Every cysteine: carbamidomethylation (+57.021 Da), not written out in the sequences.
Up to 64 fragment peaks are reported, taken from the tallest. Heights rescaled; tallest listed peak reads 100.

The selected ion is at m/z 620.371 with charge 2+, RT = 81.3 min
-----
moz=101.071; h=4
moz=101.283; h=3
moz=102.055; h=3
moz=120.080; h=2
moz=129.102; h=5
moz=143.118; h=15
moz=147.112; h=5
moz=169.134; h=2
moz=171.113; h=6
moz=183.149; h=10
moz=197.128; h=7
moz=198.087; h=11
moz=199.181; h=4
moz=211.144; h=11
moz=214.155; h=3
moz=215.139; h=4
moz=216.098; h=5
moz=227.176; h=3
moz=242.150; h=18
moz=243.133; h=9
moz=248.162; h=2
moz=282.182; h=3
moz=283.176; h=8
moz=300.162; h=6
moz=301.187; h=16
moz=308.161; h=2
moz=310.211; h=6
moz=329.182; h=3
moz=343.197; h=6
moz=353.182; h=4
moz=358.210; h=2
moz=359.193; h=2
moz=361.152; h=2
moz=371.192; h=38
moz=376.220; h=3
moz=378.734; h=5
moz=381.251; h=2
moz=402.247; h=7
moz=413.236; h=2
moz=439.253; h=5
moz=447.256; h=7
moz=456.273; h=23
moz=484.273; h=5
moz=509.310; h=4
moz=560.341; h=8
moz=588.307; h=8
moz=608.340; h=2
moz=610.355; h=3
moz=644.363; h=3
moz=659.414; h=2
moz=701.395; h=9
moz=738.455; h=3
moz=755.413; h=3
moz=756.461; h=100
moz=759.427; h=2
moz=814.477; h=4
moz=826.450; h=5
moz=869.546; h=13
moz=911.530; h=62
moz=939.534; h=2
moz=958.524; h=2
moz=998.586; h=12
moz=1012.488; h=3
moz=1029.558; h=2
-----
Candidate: AGIEIPVLAQTK
Estimated probability: 0.99
Mods: none; Elemental formula: C56H98N14O17; Monoisotopic mass: 1238.7234 Da; Bonds covered: 9 of 11; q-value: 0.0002; Taxon: Bacteroides intestinalis; Order not fixed by the main ion series: A1-I3
Assignments:
  147.112 y1
  248.162 y2
  376.220 y3
  447.256 y4
  560.341 y5
  659.414 y6
  756.461 y7
  378.734 y7++
  869.546 y8
  998.586 y9
  242.150 b3
  371.192 b4
  484.273 b5
  129.102 y1-H2O
  358.210 y3-H2O
  359.193 y3-NH3
  738.455 y7-H2O
  353.182 b4-H2O
  101.071 a2
  214.155 a3
  343.197 a4
  143.118 internal-GI-CO
  169.134 internal-PV-CO
  171.113 internal-GI
  183.149 internal-IP-CO
  197.128 internal-PV
  211.144 internal-IP
  215.139 internal-IE-CO
  243.133 internal-IE
  310.211 internal-IPV
  381.251 internal-PVLA
  413.236 internal-GIEI
  439.253 internal-EIPV
  509.310 internal-PVLAQ
  610.355 internal-PVLAQT
  102.055 immonium E
Another precursor seems to contribute: GTGIPLIADGGLR (2+, m/z 620.36): b3 216.098, b4 329.182, y4 402.247, y6 588.307, y7 701.395, y8 814.477, y9 911.530

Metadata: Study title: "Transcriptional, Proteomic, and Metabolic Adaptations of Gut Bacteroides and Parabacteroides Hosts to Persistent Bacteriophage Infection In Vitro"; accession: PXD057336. The proteins had been digested by trypsin. Instrument: Orbitrap Exploris 480, HCD.